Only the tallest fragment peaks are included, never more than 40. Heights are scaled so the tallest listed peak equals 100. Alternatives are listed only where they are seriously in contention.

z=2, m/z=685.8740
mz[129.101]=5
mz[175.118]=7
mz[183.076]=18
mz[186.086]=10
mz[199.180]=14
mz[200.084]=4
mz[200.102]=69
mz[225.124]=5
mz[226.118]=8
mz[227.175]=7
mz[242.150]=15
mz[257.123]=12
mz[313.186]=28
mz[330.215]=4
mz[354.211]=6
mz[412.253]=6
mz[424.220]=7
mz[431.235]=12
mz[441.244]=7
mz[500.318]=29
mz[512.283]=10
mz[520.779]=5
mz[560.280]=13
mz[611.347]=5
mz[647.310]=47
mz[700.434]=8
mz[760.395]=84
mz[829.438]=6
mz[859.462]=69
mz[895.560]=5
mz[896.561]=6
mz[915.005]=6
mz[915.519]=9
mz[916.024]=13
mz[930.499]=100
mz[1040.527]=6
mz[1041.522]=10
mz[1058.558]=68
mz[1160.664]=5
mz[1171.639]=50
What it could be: {"AQLQAVLSEANAR": "99%"}
PTMs: none
Molecular formula: C57H99N19O20
Monoisotopic mass: 1369.7314 Da
Mass error: +1.5 ppm
Share of listed intensity explained: 82%
Cleavages seen: 9 of 12
Source protein: Uncharacterized protein (TGME49_265840, S8G7H9)
Location: 660-672
Order not fixed by the main ion series: A1-Q2, A10-A12
Peak labels: [(930.499, "y9"), (760.395, "y7"), (859.462, "y8"), (200.102, "b2"), (1058.558, "y10"), (1171.639, "y11"), (647.310, "y6"), (313.186, "b3"), (183.076, "b2-NH3"), (242.150, "int. QL"), (560.280, "y5"), (431.235, "y4"), (257.123, "int. ANA"), (1041.522, "y10-NH3"), (512.283, "b5"), (186.086, "int. AN"), (175.118, "y1"), (424.220, "b4-NH3"), (441.244, "b4"), (412.253, "int. LQAV"), (520.779, "y10-H2O++"), (611.347, "b6")]

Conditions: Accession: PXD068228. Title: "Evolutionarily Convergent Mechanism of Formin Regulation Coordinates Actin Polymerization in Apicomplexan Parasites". Taxon: Toxoplasma gondii ME49. The digesting enzyme was trypsin. For these measurements the instrument was Orbitrap Eclipse.